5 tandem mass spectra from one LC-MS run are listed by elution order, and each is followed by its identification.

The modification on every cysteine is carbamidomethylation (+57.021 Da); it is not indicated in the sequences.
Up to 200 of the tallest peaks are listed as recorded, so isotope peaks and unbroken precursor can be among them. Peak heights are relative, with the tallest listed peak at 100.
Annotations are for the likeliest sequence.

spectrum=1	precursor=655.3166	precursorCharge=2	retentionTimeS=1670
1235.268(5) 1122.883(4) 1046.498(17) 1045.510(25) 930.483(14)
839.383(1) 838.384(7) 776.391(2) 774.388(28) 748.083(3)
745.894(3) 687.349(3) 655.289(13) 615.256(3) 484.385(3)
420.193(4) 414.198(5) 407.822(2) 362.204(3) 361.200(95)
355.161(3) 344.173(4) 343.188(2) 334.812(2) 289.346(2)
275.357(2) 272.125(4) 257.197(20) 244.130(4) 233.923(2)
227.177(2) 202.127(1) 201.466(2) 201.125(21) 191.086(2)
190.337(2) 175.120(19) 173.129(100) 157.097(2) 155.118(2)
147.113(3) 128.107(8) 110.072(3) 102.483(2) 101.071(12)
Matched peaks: 175.120 = y1 +R, 361.200 = y2 +W, 838.384 = y6, 201.125 = b2 +TV, 343.188 = y2-H2O, 344.173 = y2-NH3, 774.388 = y6-CH4SO, 930.483 = y8-CH4SO, 1045.510 = y9-CH4SO, 355.161 = b4-H2O, 173.129 = a2, 157.097 = GV internal, 244.130 = KD internal, 272.125 = VDG internal, 202.127 = b2 isotope, 362.204 = y2 isotope, 839.383 = y6 isotope
Matches:
1. TVDGVSM(+15.99)KDWR [highly likely, 90%]
Modifications: oxidation on M7; Elemental formula: C55H88N16O19S; Calculated mass: 1308.6132 Da; Intensity explained: 72%; Bonds covered: 4 of 10

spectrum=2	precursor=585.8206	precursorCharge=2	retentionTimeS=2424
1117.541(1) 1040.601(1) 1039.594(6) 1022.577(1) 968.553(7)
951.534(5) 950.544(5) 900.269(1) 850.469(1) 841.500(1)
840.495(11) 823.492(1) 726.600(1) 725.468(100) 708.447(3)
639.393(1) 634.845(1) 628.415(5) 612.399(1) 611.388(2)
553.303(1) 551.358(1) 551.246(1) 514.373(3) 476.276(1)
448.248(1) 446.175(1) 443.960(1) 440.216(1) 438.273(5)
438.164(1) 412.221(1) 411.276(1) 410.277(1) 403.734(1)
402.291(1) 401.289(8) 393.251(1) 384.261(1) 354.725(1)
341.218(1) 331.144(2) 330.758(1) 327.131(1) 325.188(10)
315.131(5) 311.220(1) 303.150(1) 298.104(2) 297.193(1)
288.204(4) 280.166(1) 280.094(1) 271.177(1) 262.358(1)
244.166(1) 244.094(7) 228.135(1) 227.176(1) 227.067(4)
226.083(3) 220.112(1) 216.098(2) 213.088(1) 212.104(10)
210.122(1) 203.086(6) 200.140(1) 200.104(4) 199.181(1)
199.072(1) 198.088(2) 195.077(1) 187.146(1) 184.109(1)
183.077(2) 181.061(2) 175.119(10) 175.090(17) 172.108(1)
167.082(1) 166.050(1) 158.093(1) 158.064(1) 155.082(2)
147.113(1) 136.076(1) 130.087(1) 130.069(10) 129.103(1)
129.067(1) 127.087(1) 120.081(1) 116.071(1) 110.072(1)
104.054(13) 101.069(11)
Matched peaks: 175.119 = y1 +R, 288.204 = y2 +I, 401.289 = y3 +I, 514.373 = y4 +I, 628.415 = y5 +N, 725.468 = y6 +P, 840.495 = y7 +D, 968.553 = y8 +Q, 1039.594 = y9 +A, 203.086 = b2 +MA, 331.144 = b3 +Q, 446.175 = b4 +D, 158.093 = y1-NH3, 271.177 = y2-NH3, 384.261 = y3-NH3, 611.388 = y5-NH3, 708.447 = y6-NH3, 354.725 = y6-NH3++, 950.544 = y8-H2O, 951.534 = y8-NH3, 175.090 = a2, 303.150 = a3, 172.108 = AQ-CO internal, 184.109 = PN-CO internal, 199.181 = II-CO internal, 200.104 = AQ internal, 200.140 = NI-CO internal, 212.104 = PN internal, 213.088 = DP internal, 216.098 = QD-CO internal, 227.176 = II internal, 228.135 = NI internal, 244.094 = QD internal, 315.131 = AQD internal, 325.188 = PNI internal, 327.131 = DPN internal, 341.218 = NII internal, 438.273 = PNII internal, 440.216 = DPNI internal, 551.358 = PNIII internal, 104.054 = imm(M), 402.291 = y3 isotope, 841.500 = y7 isotope, 1040.601 = y9 isotope
Matches:
1. MAQDPNIIIR [almost certain, 99%]
Modifications: none; Elemental formula: C50H87N15O15S; Calculated mass: 1169.6227 Da; Intensity explained: 81%; Bonds covered: 9 of 9

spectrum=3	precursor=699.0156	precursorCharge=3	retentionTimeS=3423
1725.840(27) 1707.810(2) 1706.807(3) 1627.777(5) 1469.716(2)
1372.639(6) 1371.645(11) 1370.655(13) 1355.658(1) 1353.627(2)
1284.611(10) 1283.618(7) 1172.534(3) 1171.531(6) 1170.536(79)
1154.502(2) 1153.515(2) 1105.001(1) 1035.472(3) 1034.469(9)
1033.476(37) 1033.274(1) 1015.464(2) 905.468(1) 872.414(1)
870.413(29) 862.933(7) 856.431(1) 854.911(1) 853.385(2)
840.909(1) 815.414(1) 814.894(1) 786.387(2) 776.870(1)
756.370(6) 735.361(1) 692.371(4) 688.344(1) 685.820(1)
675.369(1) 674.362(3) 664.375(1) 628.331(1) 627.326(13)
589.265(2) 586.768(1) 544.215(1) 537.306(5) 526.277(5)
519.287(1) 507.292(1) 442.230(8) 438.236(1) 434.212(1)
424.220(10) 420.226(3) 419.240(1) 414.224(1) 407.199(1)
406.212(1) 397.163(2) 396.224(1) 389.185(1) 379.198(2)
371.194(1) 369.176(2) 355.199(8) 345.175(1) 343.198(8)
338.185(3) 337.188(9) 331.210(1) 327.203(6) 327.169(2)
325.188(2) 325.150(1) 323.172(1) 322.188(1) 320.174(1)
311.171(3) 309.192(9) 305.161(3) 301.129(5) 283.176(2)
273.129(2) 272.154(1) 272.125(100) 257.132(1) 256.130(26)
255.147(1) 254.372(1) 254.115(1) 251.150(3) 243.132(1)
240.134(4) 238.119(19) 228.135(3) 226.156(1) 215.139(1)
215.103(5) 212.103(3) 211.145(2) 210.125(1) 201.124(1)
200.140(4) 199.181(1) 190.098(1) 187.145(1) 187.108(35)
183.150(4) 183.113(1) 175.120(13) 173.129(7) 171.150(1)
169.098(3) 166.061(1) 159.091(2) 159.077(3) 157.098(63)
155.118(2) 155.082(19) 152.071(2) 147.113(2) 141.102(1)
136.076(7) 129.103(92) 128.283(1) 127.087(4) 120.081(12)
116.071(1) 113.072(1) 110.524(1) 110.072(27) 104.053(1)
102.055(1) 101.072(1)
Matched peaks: 175.120 = y1 +R, 322.188 = y2 +F, 526.277 = y4 +GF, 627.326 = y5 +T, 756.370 = y6 +E, 870.413 = y7 +N, 1033.476 = y8 +Y, 1170.536 = y9 +H, 1283.618 = y10 +I, 1370.655 = y11 +S, 1469.716 = y12 +V, 735.361 = y12++, 1627.777 = y14 +GT, 862.933 = y15++ +P, 157.098 = b2 +GV, 272.125 = b3 +D, 371.194 = b4 +V, 305.161 = y2-NH3, 853.385 = y7-NH3, 1015.464 = y8-H2O, 1153.515 = y9-NH3, 1353.627 = y11-NH3, 254.115 = b3-H2O, 776.870 = b15-NH3++, 129.103 = a2, 343.198 = a4, 127.087 = PG-CO internal, 155.082 = PG internal, 159.077 = GT internal, 169.098 = VS-H2O internal, 173.129 = TV-CO internal, 183.113 = TV-H2O internal, 187.108 = VS internal, 201.124 = TV internal, 215.103 = VD internal, 238.119 = PGT-H2O internal, 251.150 = IH internal, 256.130 = PGT internal, 301.129 = HY internal, 320.174 = SIH-H2O internal, 338.185 = SIH internal, 345.175 = GTVS internal, 355.199 = VPGT internal, 369.176 = DVPG internal, 442.230 = PGTVS internal, 544.215 = HYNE internal, 102.055 = imm(E), 110.072 = imm(H), 120.081 = imm(F), 136.076 = imm(Y), 257.132 = PGT internal isotope, 273.129 = b3 isotope, 628.331 = y5 isotope, 1171.531 = y9 isotope, 1172.534 = y9 2nd isotope, 1284.611 = y10 isotope
Matches:
1. GVDVPGTVSIHYNETGFFR [almost certain, 99%]
Modifications: none; Elemental formula: C95H139N25O29; Calculated mass: 2094.0171 Da; Intensity explained: 78%; Bonds covered: 15 of 18

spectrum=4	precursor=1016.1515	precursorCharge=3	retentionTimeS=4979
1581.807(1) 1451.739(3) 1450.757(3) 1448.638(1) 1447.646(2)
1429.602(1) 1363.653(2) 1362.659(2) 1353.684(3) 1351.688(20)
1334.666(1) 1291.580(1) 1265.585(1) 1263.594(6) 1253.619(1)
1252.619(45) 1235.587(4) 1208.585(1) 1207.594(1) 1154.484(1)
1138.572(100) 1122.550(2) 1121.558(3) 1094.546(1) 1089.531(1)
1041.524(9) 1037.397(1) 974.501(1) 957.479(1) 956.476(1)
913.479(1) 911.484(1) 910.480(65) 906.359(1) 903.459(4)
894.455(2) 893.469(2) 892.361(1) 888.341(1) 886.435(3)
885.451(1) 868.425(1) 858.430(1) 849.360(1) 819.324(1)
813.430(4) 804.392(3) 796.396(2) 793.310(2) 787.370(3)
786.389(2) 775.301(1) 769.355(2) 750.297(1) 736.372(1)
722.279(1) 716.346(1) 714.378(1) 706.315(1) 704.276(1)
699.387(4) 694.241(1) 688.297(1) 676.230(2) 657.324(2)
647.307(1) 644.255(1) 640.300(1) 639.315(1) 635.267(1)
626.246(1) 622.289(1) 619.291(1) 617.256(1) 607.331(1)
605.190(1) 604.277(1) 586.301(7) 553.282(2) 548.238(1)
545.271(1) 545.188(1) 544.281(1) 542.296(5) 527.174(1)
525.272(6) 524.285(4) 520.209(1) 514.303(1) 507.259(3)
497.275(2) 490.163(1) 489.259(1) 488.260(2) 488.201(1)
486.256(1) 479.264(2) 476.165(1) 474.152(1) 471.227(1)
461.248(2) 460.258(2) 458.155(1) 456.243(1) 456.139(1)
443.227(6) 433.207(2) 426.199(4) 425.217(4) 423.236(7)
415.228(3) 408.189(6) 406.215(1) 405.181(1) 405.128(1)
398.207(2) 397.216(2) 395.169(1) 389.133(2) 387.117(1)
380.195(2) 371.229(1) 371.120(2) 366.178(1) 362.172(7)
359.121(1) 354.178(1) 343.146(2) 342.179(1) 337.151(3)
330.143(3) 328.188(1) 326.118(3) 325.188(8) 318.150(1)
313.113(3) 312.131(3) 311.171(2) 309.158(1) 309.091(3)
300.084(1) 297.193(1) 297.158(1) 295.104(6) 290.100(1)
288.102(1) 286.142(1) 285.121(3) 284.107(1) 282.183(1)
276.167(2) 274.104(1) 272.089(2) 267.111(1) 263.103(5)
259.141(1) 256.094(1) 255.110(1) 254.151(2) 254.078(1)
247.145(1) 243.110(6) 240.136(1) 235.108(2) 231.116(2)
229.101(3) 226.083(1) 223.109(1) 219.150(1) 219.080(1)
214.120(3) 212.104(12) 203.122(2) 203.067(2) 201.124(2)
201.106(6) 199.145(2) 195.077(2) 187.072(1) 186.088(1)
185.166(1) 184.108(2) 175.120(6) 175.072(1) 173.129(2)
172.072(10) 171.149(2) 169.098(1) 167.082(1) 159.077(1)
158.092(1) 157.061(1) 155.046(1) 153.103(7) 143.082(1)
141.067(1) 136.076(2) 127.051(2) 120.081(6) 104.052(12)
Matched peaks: 175.120 = y1 +R, 276.167 = y2 +T, 423.236 = y3 +F, 586.301 = y4 +Y, 699.387 = y5 +L, 813.430 = y6 +N, 910.480 = y7 +P, 1041.524 = y8 +M, 1138.572 = y9 +P, 1252.619 = y10 +N, 1351.688 = y11 +V, 1450.757 = y12 +V, 1581.807 = y13 +M, 172.072 = b2 +GN, 243.110 = b3 +A, 330.143 = b4 +S, 443.227 = b5 +L, 542.296 = b6 +V, 657.324 = b7 +D, 804.392 = b8 +F, 903.459 = b9 +V, 974.501 = b10 +A, 1089.531 = b11 +D, 1291.580 = b13 +SD, 158.092 = y1-NH3, 259.141 = y2-NH3, 406.215 = y3-NH3, 796.396 = y6-NH3, 1121.558 = y9-NH3, 1235.587 = y10-NH3, 1334.666 = y11-NH3, 155.046 = b2-NH3, 226.083 = b3-NH3, 312.131 = b4-H2O, 313.113 = b4-NH3, 425.217 = b5-H2O, 426.199 = b5-NH3, 524.285 = b6-H2O, 525.272 = b6-NH3, 639.315 = b7-H2O, 640.300 = b7-NH3, 787.370 = b8-NH3, 885.451 = b9-H2O, 886.435 = b9-NH3, 1447.646 = b15-H2O, 514.303 = a6, 1263.594 = a13, 141.067 = AS-H2O internal, 157.061 = SS-H2O internal, 159.077 = AS internal, 171.149 = VV-CO internal, 173.129 = SL-CO internal, 175.072 = SS internal, 184.108 = NP-CO internal, 186.088 = NA internal, 187.072 = AD internal, 199.145 = VV internal, 201.106 = PM-CO internal, 201.124 = SL internal, 203.067 = DS internal, 203.122 = MV-CO internal, 212.104 = NP internal, 214.120 = VN internal, 219.080 = SM internal, 219.150 = FV-CO internal, 229.101 = PM internal, 231.116 = MV internal, 235.108 = DF-CO internal, 247.145 = FV internal, 256.094 = ADS-H2O internal, 263.103 = DF internal, 272.089 = SDS-H2O internal, 274.104 = ADS internal, 286.142 = VAD internal, 290.100 = SDS internal, 311.171 = VNP internal, 318.150 = SMV internal, 325.188 = PNL internal, 328.188 = LVD internal, 343.146 = NPM internal, 362.172 = VDF internal, 371.229 = ASLV internal, 389.133 = ADSD internal, 405.128 = DSDS internal, 405.181 = SSMV internal, 433.207 = DFVA internal, 553.282 = PMPNL internal, 716.346 = PMPNLY internal, 736.372 = PNLYFT internal, 104.052 = imm(M), 120.081 = imm(F), 136.076 = imm(Y), 911.484 = y7 isotope, 1253.619 = y10 isotope, 1448.638 = b15-H2O isotope
Matches:
1. GNASLVDFVADSDSSMVVNPMPNLYFTR [almost certain, 99%]
Modifications: none; Elemental formula: C133H204N34O44S2; Calculated mass: 3045.4212 Da; Intensity explained: 77%; Bonds covered: 24 of 27

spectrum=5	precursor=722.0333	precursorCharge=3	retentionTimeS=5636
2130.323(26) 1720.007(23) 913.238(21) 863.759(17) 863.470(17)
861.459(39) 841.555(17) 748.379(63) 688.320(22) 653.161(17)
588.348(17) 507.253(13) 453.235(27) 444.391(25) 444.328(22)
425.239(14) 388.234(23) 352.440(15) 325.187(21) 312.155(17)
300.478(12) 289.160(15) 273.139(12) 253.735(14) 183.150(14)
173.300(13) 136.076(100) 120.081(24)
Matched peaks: 289.160 = y3 +GGR, 388.234 = y4 +V, 588.348 = y6 +TV, 748.379 = y7 +C, 861.459 = y8 +L, 453.235 = b4, 312.155 = a3, 425.239 = a4, 325.187 = PLN internal, 136.076 = imm(Y)
Matches:
1. (-17.03)-QDILYEPLNAYLCTVVGGR [highly likely, 90%]
Modifications: cyclisation to pyroglutamate on the N-terminus; Elemental formula: C97H150N24O30S; Calculated mass: 2163.0670 Da; Intensity explained: 51%; Bonds covered: 6 of 18

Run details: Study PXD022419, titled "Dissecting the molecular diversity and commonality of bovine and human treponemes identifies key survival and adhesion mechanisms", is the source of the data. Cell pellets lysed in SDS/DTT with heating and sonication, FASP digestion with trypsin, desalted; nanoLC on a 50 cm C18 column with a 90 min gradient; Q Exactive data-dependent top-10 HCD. Sample conditions: material: cell pellet. The proteins underwent trypsin digestion. Spectra from Q Exactive.